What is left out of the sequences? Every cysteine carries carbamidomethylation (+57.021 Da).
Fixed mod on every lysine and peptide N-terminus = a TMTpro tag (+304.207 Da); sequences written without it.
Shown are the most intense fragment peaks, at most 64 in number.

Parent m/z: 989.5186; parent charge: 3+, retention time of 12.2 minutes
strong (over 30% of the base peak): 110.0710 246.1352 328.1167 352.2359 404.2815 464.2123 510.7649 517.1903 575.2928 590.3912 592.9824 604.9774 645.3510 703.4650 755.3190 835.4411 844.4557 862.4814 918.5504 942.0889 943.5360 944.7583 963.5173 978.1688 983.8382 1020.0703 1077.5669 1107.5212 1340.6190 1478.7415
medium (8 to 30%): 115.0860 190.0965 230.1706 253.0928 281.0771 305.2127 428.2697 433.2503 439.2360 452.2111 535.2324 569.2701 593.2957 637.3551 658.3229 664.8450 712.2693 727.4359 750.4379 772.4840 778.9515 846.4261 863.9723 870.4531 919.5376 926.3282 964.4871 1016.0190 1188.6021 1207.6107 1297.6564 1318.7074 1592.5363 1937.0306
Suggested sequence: TALLSQEGDVVASNAELESQFQAVR [90%]
Monoisotopic mass: 2965.5317 Da; Matched intensity: 25%; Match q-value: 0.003; Termini: one end was not made by the enzyme; Residues the ladder does not order: T1-L3, S5-Q6, E7-V10, V11-A12, S13-E16, S19-R25
Labelled peaks: y7 at 835.4411, y8 at 964.4871, y9 at 1077.5669, y13 at 1478.7415, b3 at 590.3912, b4 at 703.4650, b6 at 918.5504, b10 at 1318.7074, y10-18 at 1188.6021, b5-18 at 772.4840, precursor-17^3+ at 983.8382, cleaved tag at 305.2127

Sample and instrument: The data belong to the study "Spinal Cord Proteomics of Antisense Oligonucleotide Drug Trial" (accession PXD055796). The biological material was derived from Homo sapiens. Sample details: run type: fraction series; material: spinal cord tissue; extract: high-pH reversed-phase peptide fraction; fraction: 62. The digesting enzyme was trypsin. For these measurements the instrument was Orbitrap Astral and fragmentation was done by HCD.